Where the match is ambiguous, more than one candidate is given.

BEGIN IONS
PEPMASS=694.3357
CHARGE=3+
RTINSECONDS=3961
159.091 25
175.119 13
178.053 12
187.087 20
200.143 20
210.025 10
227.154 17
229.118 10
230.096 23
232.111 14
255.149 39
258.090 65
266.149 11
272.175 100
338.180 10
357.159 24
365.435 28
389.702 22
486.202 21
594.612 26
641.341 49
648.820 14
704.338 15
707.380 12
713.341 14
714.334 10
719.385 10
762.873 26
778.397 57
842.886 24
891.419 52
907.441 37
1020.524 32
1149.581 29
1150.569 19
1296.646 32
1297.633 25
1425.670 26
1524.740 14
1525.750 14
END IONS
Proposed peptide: WIPC[+57.0215]VEFELEHGFVYR, firm
Calculated mass: 2079.9877 Da | Precursor error: -1.2 ppm | Bonds covered: 12 of 15
Peak identities:
a2: 272.18
internal PC[+57.0215]: 258.09
y6: 778.40
y14^2: 891.42
y5: 641.34
y7: 907.44
y8: 1020.52
y10: 1296.65
y9: 1149.58
y11: 1425.67
y12^2: 762.87
y14^3: 594.61
imm W: 159.09
y13^2: 842.89
internal PC[+57.0215]V: 357.16
internal PC[+57.0215]-CO: 230.10
y6^2: 389.70
internal PC[+57.0215]VE: 486.20
y11-H2O^2: 704.34
y11^2: 713.34
y12 M+1: 1525.75
y12: 1524.74
y10^2: 648.82
y1: 175.12
internal VE: 229.12
y2: 338.18

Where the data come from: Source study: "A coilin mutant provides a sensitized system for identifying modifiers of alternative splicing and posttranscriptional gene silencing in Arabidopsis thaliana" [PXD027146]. Derived from Arabidopsis thaliana. The sample: strain: Col-0; material: seedlings; time: 2 weeks old. The digestion used trypsin. Measured on Q Exactive (HCD).